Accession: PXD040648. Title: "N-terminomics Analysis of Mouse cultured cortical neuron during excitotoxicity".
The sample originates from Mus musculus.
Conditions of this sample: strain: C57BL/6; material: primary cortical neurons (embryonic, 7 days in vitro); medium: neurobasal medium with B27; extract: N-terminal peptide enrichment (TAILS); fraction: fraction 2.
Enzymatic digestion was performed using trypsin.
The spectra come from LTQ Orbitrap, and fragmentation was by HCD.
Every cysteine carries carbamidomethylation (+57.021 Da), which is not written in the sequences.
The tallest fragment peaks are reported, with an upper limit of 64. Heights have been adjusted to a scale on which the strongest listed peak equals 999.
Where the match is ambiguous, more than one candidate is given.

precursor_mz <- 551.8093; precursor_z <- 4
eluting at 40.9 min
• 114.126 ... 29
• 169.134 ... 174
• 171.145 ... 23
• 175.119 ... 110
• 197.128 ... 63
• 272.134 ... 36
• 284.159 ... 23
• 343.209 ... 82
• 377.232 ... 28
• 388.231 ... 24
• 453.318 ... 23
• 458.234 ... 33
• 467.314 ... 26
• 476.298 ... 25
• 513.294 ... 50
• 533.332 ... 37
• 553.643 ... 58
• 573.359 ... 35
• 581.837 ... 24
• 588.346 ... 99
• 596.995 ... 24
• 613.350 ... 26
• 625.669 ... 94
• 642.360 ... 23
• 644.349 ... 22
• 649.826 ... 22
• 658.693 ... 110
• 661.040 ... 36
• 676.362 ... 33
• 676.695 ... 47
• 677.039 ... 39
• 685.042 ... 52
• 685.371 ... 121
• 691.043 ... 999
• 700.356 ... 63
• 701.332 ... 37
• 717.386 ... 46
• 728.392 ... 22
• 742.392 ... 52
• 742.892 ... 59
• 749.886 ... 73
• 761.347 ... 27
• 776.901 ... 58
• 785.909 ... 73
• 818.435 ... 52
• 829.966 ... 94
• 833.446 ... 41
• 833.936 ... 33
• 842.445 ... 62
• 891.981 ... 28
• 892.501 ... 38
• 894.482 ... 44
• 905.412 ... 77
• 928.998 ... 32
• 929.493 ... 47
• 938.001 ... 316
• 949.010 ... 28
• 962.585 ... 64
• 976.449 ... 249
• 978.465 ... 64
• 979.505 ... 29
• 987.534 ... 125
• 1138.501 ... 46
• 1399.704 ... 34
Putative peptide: [+32.0564]-TPVSEK[+32.0564]VTK[+32.0564]CCTESLVNR [strong]
Modified residues: a deuterated dimethyl label on the N-terminus, a deuterated dimethyl label on K6 and a deuterated dimethyl label on K9; Elemental formula: C92H150[2H]12N26O31S2; Error: -0.6 ppm; Cleavages seen: 15 of 17; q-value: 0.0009; Taxon: Bos taurus; Neutral mass: 2203.208 Da; Stretches of unproven order: S14-L15, V16-N17
Interpreted peaks:
175.119: y1
388.231: y3
588.346: y5
717.386: y6
818.435: y7
978.465: y8
1138.501: y9
649.826: y10(2+)
1399.704: y11
700.356: y11(2+)
749.886: y12(2+)
829.966: y13(2+)
553.643: y13(3+)
894.482: y14(2+)
938.001: y15(2+)
625.669: y15(3+)
987.534: y16(2+)
658.693: y16(3+)
691.043: y17(3+)
272.134: y2-NH3
928.998: y15-H2O(2+)
929.493: y15-NH3(2+)
169.134: internal-PV-CO
197.128: internal-PV
284.159: internal-PVS
377.232: internal-SEK[+32.0564]
476.298: internal-VSEK[+32.0564]
573.359: internal-PVSEK[+32.0564]